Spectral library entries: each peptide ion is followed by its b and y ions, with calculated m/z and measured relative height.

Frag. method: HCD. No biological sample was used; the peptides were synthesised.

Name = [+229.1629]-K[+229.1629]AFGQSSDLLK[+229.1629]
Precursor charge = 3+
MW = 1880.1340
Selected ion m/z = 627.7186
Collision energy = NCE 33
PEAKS
294.218	6.0 "b1(2+)"
329.736	9.0 "b2(2+)"
376.276	37.0 "y1"
403.270	17.0 "b3(2+)"
431.781	11.0 "b4(2+)"
489.360	29.0 "y2"
495.810	34.0 "b5(2+)"
539.326	23.0 "b6(2+)"
582.843	14.0 "b7(2+)"
587.428	4.0 "b1"
602.444	31.0 "y3"
640.356	100.0 "b8(2+)"
658.465	2.0 "b2"
696.898	28.0 "b9(2+)"
717.471	11.0 "y4"
753.440	13.0 "b10(2+)"
804.503	10.0 "y5"
891.535	11.0 "y6"
990.614	2.0 "b5"
1019.593	1.0 "y7"
1076.615	5.0 "y8"
1223.683	2.0 "y9"
1279.705	2.0 "b8"
1294.720	2.0 "y10"
//

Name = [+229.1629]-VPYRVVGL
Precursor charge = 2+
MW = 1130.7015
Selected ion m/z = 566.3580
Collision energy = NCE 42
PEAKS
132.102	7.0 "y1"
189.123	14.0 "y2"
288.192	3.0 "y3"
329.239	100.0 "b1"
373.232	36.0 "b4(2+)"
422.766	5.0 "b5(2+)"
426.291	4.0 "b2"
472.300	3.0 "b6(2+)"
500.811	2.0 "b7(2+)"
543.361	4.0 "y5"
589.355	11.0 "b3"
706.425	3.0 "y6"
803.477	50.0 "y7"
//

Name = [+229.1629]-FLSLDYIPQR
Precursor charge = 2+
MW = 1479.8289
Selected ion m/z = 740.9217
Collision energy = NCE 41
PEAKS
175.119	100.0 "y1"
303.178	4.0 "y2"
377.239	89.0 "b1"
400.230	34.0 "y3"
490.323	18.0 "b2"
513.314	8.0 "y4"
577.355	22.0 "b3"
676.378	58.0 "y5"
690.439	6.0 "b4"
791.405	6.0 "y6"
805.466	89.0 "b5"
904.489	3.0 "y7"
968.529	21.0 "b6"
991.521	9.0 "y8"
1081.613	4.0 "b7"
1104.605	35.0 "y9"
//

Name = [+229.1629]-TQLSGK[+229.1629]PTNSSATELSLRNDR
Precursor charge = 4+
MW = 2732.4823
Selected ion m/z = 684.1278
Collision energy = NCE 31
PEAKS
175.119	100.0 "y1"
437.249	50.0 "y7(2+)"
537.340	100.0 "b6(2+)"
673.374	50.0 "y5"
853.797	100.0 "b20(3+)"
//

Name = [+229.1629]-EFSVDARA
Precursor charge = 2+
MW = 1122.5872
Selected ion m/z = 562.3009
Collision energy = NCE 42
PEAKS
246.156	64.0 "y2"
317.193	100.0 "y3"
359.213	25.0 "b1"
432.220	2.0 "y4"
506.281	12.0 "b2"
517.777	2.0 "b7(2+)"
593.313	26.0 "b3"
618.321	3.0 "y6"
692.382	8.0 "b4"
765.389	6.0 "y7"
807.409	42.0 "b5"
878.446	3.0 "b6"
//

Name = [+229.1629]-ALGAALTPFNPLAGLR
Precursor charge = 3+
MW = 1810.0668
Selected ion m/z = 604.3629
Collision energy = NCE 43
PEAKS
175.119	13.0 "y1"
288.203	1.0 "y2"
301.207	16.0 "b1"
313.703	3.0 "y6(2+)"
345.224	5.0 "y3"
414.291	12.0 "b2"
416.262	11.0 "y4"
471.313	27.0 "b3"
529.346	5.0 "y5"
542.350	78.0 "b4"
613.387	100.0 "b5"
626.398	41.0 "y6"
726.471	23.0 "b6"
740.441	22.0 "y7"
827.519	6.0 "b7"
887.510	12.0 "y8"
984.562	33.0 "y9"
1085.610	2.0 "y10"
//

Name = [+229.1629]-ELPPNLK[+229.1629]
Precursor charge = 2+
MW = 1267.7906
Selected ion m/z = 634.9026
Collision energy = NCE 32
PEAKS
350.731	3.0 "y4(2+)"
359.213	49.0 "b1"
376.276	15.0 "y1"
399.258	28.0 "y5(2+)"
455.800	1.0 "y6(2+)"
472.297	69.0 "b2"
489.360	5.0 "y2"
569.350	8.0 "b3"
603.403	10.0 "y3"
700.456	21.0 "y4"
780.445	5.0 "b5"
797.508	100.0 "y5"
910.592	17.0 "y6"
//

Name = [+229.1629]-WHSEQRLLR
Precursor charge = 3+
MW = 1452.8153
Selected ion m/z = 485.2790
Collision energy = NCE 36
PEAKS
175.119	100.0 "y1"
277.158	19.0 "b2(2+)"
288.203	10.0 "y2"
320.674	11.0 "b3(2+)"
343.227	65.0 "y5(2+)"
385.195	7.0 "b4(2+)"
401.287	16.0 "y3"
416.250	16.0 "b1"
451.264	11.0 "y7(2+)"
519.794	24.0 "y8(2+)"
527.275	18.0 "b6(2+)"
553.308	21.0 "b2"
583.817	10.0 "b7(2+)"
640.340	29.0 "b3"
769.383	20.0 "b4"
//

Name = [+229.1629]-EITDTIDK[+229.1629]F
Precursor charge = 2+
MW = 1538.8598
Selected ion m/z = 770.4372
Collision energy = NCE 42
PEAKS
359.213	100.0 "b1"
472.297	33.0 "b2"
523.344	68.0 "y2"
573.345	15.0 "b3"
638.371	22.0 "y3"
688.371	67.0 "b4"
751.455	7.0 "y4"
789.419	23.0 "b5"
852.503	15.0 "y5"
902.503	5.0 "b6"
967.530	7.0 "y6"
1017.530	25.0 "b7"
1068.578	6.0 "y7"
1181.661	5.0 "y8"
//

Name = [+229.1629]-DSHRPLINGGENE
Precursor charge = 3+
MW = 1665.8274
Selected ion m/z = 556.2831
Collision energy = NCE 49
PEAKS
148.060	63.1 "y1"
262.103	12.3 "y2"
285.148	10.8 "b3(2+)"
345.197	100.0 "b1"
363.198	41.5 "b4(2+)"
411.725	16.9 "b5(2+)"
432.229	40.0 "b2"
468.267	81.5 "b6(2+)"
524.809	32.3 "b7(2+)"
569.288	38.5 "b3"
581.830	32.3 "b8(2+)"
610.341	16.9 "b9(2+)"
638.852	13.8 "b10(2+)"
703.373	3.1 "b11(2+)"
725.389	6.2 "b4"
//